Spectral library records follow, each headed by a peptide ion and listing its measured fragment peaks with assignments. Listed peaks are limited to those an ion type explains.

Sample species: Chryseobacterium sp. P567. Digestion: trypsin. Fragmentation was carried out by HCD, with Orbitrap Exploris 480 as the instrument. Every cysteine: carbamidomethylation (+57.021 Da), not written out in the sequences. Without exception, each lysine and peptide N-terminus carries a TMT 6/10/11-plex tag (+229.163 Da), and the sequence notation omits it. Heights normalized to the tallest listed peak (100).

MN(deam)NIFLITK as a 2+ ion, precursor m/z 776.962
120.081	42	imm. F
230.170	100	intact tag
361.211	10	b1
376.275	57	y1
476.237	30	b2
477.323	26	y2
590.280	19	b3
590.406	17	y3
703.363	18	b4
703.490	11	y4
767.956	8	parent-H2O^2
768.443	12	parent-NH3^2
850.431	22	b5
850.557	18	y5
963.518	22	b6
1076.603	14	b7
Certainty: 0.99

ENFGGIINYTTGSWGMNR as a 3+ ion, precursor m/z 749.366
120.081	7	imm. F
136.076	41	imm. Y
159.092	8	imm. W
175.119	10	y1
228.134	11	int. IN
230.170	6	intact tag
250.118	8	int. NY-CO
272.135	6	y2-NH3
278.113	4	int. NY
289.162	4	y2
359.213	4	b1
473.256	10	b2
477.224	17	y4
592.329	4	a3
620.324	7	b3
663.303	13	y5
677.346	11	b4
706.372	6	a5
734.367	100	b5
807.356	35	y7
819.455	33	a6
847.450	92	b6
890.392	3	y8-H2O
908.403	38	y8
960.534	22	b7
1009.451	36	y9
1074.578	22	b8
1172.515	12	y10
1269.536	4	y11-NH3
1286.558	15	y11
Certainty: 0.99

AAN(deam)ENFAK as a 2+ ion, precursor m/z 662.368
230.170	68	intact tag
273.212	13	a1
301.207	28	b1
344.249	8	a2
372.244	25	b2
376.276	33	y1
447.313	18	y2
487.271	100	b3
594.380	11	y3
616.314	12	b4
653.366	10	parent-H2O^2
653.856	7	parent-NH3^2
708.423	18	y4
730.355	9	b5
819.454	7	y5-H2O
837.465	74	y5
849.429	7	a6
877.423	10	b6
948.462	12	b7
952.492	28	y6
1023.529	19	y7
Certainty: 0.99

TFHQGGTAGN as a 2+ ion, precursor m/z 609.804
110.071	45	imm. H
133.061	19	y1
190.082	17	y2
230.170	17	intact tag
331.218	11	b1
400.716	39	b5^2
429.227	49	b6^2
470.746	100	b7-H2O^2
478.287	44	b2
479.751	25	b7^2
506.264	17	b8-H2O^2
515.270	10	b8^2
587.349	20	a3
615.345	82	b3
743.404	15	b4
857.447	10	b6
Certainty: 0.99